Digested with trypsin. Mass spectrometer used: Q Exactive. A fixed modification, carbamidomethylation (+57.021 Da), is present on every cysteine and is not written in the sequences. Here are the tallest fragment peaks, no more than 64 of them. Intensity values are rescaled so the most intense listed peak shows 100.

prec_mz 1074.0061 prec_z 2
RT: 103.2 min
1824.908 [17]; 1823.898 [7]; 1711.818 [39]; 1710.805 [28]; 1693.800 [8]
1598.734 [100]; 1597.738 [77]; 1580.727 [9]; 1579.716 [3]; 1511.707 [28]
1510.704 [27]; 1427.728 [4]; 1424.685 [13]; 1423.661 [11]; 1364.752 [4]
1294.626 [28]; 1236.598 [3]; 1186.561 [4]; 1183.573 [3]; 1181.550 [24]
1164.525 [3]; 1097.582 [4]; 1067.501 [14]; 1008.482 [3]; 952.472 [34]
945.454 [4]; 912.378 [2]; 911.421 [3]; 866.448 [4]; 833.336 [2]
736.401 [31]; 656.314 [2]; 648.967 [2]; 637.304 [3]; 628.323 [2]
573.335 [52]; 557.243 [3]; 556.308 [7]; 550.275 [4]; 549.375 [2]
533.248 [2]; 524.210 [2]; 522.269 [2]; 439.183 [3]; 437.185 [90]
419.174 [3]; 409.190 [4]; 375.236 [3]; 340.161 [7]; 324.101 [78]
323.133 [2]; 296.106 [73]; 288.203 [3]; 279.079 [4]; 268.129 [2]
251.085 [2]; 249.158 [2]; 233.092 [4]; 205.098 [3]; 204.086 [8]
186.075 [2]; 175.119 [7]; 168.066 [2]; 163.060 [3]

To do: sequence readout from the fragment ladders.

In neutral form, the 2+ precursor at m/z 1074.0061 has a mass of 2145.998 Da.

Stepping through the y ions from the C-terminus, beginning from water plus a proton (19.018):
y1 175.119: +156.101 = R
y2 288.203: +113.084 = L/I
y3 375.236: +87.033 = S
y5 573.335: +198.099 = a gap consistent with P + T
y6 736.401: +163.066 = Y
y8 952.472: +216.071 = a gap consistent with D + T, or E + S
y9 1067.501: +115.029 = D
y10 1181.550: +114.049 = N
y11 1294.626: +113.076 = L/I
y12 1423.661: +129.035 = E
y13 1510.704: +87.043 = S
y14 1597.738: +87.034 = S
y15 1710.805: +113.067 = L/I
y16 1823.898: +113.093 = L/I
Taking the last y ion from MH+ leaves 323.11 = a gap consistent with C(+57.02) + Y

For the b series, read from the N-terminus and start from a proton (1.007):
b2 324.101: +323.094 = a gap consistent with C(+57.02) + Y
b3 437.185: +113.084 = L/I
b4 550.275: +113.090 = L/I
b5 637.304: +87.029 = S

The steps fix [gap 323.094]LLSSELND[gap 216.071]Y[gap 198.099]SLR, where a mass stands for residues that they leave open. L = Leu or Ile.

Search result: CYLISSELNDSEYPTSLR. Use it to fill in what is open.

323.094 Da is C(cam)Y, whose residues add up to 323.094.
216.071 Da is SE, whose residues add up to 216.075.
198.099 Da is PT, whose residues add up to 198.100.
The peptide's calculated mass is 2145.989 Da.

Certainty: confident
Peak labels:
175.119,y1
288.203,y2
296.106,a2
324.101,b2
375.236,y3
409.190,a3
419.174,b3-18
437.185,b3
550.275,b4
556.308,y5-17
573.335,y5
637.304,b5
736.401,y6
952.472,y8
1067.501,y9
1164.525,y10-17
1181.550,y10
1294.626,y11
1423.661,y12
1510.704,y13
1511.707,y13 M+1
1579.716,y14-18
1597.738,y14
1598.734,y14 M+1
1693.800,y15-17
1710.805,y15
1711.818,y15 M+1
1823.898,y16